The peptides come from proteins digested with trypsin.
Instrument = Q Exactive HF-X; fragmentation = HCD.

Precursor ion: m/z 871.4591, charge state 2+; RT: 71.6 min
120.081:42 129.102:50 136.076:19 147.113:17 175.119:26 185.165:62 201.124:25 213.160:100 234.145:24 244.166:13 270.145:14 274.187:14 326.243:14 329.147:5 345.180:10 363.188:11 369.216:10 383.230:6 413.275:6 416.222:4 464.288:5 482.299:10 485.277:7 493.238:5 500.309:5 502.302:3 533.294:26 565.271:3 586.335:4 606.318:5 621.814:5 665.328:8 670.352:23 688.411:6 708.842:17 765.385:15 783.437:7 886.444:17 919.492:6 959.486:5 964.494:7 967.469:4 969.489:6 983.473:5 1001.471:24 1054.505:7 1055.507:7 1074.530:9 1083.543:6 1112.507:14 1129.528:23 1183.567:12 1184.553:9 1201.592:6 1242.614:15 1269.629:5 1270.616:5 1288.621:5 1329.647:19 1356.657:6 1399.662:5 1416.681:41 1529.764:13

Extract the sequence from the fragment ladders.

The neutral mass is 1740.904 Da for the 2+ precursor at m/z 871.4591.

For the y series, read from the C-terminus and start from water plus a proton (19.018):
y1 147.113: +128.095 = K
y2 234.145: +87.032 = S
y3 363.188: +129.043 = E
y5 533.294: +170.106 = a gap consistent with A + V, or G + L/I
y6 670.352: +137.058 = H
y7 783.437: +113.085 = L/I
y8 886.444: +103.007 = C
y9 1001.471: +115.027 = D
y10 1129.528: +128.057 = Q
y11 1242.614: +113.086 = L/I
y12 1329.647: +87.033 = S
y13 1416.681: +87.034 = S
y14 1529.764: +113.083 = L/I
From the last y ion up to MH+: 212.15 = a gap consistent with L/I + V

With a proton (1.007) as the starting point, the b ladder from the N-terminus reads:
b2 213.160: +212.153 = a gap consistent with L/I + V
b3 326.243: +113.083 = L/I
b4 413.275: +87.032 = S
b5 500.309: +87.034 = S
b? 959.486: +459.177 = a stretch that the mass alone does not identify

Together the steps give {212.153}LSSLQDCLH{170.106}ESK, with each open stretch written as its mass. Read L as L or I.

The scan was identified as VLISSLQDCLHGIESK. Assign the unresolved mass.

212.153 = VL (calculated 212.152)
170.106 = GI (calculated 170.106)
Total: 1740.908 Da calculated, 1740.904 Da from the precursor.

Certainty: firm
Annotated peaks:
  213.160 b2
  185.165 a2
  129.102 y1-18
  1416.681 y13
  533.294 y5
  201.124 internal IS
  234.145 y2
  1001.471 y9
  670.352 y6
  1129.528 y10
  1329.647 y12
  886.444 y8
  147.113 y1
  708.842 y13^2
  1242.614 y11
  765.385 y14^2
  326.243 b3
  1112.507 y10-17
  1529.764 y14
  363.188 y3
  482.299 b5-18
  345.180 y3-18
  665.328 y12^2
  783.437 y7
  413.275 b4
  500.309 b5
  1399.662 y13-17
  621.814 y11^2
  959.486 b9
  565.271 y10^2